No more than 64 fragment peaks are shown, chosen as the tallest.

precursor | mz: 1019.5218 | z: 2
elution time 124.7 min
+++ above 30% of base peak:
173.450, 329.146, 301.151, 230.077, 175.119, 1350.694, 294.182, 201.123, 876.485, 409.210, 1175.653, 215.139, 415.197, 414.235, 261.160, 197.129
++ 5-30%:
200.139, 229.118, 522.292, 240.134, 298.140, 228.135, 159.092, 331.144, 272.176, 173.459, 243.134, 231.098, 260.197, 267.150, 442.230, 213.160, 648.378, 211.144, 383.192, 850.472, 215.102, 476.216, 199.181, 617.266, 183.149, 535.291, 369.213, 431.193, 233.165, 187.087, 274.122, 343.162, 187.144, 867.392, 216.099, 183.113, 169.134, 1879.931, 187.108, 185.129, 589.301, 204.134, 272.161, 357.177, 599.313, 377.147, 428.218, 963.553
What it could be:
  GGDVIFVADSNINTLIDFK | about even, 55%
  GGDVVFIADSNINTLIDFK | less likely, 35%
The fragments do not clearly separate these candidates.
Fragment assignments under the best match: 329.15 b4, 301.15 a4, 230.08 b3, 1350.69 y12, 294.18 y2, 409.21 y3, 414.24 a5, 522.29 y4, 442.23 b5, 850.47 y7, 589.30 b6, 963.55 y8

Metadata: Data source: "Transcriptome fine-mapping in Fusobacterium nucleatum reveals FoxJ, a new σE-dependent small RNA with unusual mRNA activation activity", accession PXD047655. The sample is from Fusobacterium nucleatum subsp. nucleatum ATCC 23726. The sample: strain: ATCC 23726; material: cells; genome: NZ_CP028109.1. Digestion was done with trypsin. Note that the data were acquired on Orbitrap Fusion with HCD fragmentation.